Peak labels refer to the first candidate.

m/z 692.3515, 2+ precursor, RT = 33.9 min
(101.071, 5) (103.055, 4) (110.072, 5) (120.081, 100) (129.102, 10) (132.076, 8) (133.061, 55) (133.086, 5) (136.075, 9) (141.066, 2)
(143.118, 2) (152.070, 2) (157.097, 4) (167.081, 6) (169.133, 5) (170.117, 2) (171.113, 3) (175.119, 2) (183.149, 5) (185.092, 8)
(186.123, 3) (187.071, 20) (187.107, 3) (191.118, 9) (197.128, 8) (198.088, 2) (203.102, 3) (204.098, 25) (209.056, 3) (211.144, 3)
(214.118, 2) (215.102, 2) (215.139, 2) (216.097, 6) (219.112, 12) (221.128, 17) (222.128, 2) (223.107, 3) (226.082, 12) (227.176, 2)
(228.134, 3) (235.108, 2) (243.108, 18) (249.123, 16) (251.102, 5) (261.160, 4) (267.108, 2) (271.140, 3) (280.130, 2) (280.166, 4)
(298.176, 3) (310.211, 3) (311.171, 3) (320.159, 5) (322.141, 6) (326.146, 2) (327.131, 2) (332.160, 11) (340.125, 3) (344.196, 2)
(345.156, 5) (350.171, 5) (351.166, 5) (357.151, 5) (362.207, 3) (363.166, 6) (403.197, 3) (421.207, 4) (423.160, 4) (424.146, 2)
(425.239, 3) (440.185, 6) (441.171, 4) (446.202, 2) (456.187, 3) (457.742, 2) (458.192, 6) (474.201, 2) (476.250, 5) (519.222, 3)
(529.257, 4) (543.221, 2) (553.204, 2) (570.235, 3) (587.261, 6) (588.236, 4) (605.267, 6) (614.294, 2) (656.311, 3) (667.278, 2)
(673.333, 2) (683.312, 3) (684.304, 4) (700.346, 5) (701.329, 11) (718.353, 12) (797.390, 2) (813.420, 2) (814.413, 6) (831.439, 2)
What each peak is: immonium F = 120.081, y1+ = 133.061, y2+ = 204.098, y2-NH3+ = 187.071, b2+ = 243.108, internal TF-CO = 221.128, internal TF = 249.123, b6+ = 718.353, internal FA = 219.112, b2-NH3+ = 226.082, internal TTF-H2O = 332.160, b6-NH3+ = 701.329, internal FA-CO = 191.118, internal TT-H2O = 185.092, internal LT-H2O = 197.128, b5-H2O+ = 587.261, b4-H2O+ = 440.185, internal NT = 216.097, b7-NH3+ = 814.413, b5+ = 605.267, internal NTF = 363.166, internal NTFL = 476.250, internal NTF-H2O = 345.156, y3+ = 351.166, immonium Q = 101.071, b6-H2O+ = 700.346, b3+ = 357.151, internal TFA = 320.159, internal TTF = 350.171, b4-NH3+ = 441.171, internal TTFA = 421.207, b5-NH3+ = 588.236, internal FL = 261.160, internal TT = 203.102, b3-NH3+ = 340.125, internal TFL = 362.207, internal TFL-H2O = 344.196, internal LT = 215.139, b7+ = 831.439, internal NT-H2O = 198.088, internal LL = 227.176, b7-H2O+ = 813.420
Putative peptide: NQNTFLLTTFAN
Confidence: 99%
Also possible: none
Modified residues: none
Formula: C62H94N16O20
Monoisotopic mass: 1382.6830 Da
Error: +3.9 ppm
Matched intensity: 70%
Bonds covered: 8 of 11
Organism: Homo sapiens
Residues whose order the peaks leave open: N1-Q2, T4-F5

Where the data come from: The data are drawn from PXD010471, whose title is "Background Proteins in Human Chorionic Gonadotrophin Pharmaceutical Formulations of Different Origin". Material from Homo sapiens was analysed. Proteolytic enzyme: trypsin. Recorded with HCD fragmentation (instrument: Q Exactive).